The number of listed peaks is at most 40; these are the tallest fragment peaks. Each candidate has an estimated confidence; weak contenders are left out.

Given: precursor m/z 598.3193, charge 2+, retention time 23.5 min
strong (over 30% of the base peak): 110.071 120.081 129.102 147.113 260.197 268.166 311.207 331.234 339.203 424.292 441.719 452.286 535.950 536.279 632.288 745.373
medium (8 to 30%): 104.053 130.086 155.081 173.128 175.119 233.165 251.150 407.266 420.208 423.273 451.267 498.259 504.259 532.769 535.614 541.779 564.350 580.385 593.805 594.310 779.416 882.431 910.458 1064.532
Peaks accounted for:
m/z 632.288: y6
m/z 129.102: y1-H2O
m/z 745.373: y7
m/z 441.719: y8(2+)
m/z 110.071: Imm-H
m/z 147.113: y1
m/z 451.267: b4
m/z 882.431: y8
m/z 564.350: b5
m/z 420.208: y4
m/z 532.769: y10-H2O(2+)
m/z 541.779: y10(2+)
m/z 1064.532: y10-H2O
m/z 130.086: y1-NH3
m/z 423.273: a4
m/z 498.259: y9(2+)
m/z 173.128: a2
Call: LSIHLPDGSEK - confident, 99%
Mods: none; Precursor error: -0.3 ppm; Intensity explained: 38%; Backbone bonds with an ion: 7 of 10; Source protein: FHA domain containing protein (Amuc_0726, B2UQ28); Organism: Akkermansia muciniphila; Measured neutral mass: 1194.624 Da

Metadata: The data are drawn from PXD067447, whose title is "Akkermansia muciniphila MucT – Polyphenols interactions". Organism: Akkermansia muciniphila ATCC BAA-835. Experimental condition: strain: MucT (ATCC BAA-835); material: cells; medium: basal medium; treatment: vehicle control; time: 12 h. Proteolytic enzyme: trypsin. How were the spectra acquired? On Orbitrap Exploris 480, using HCD.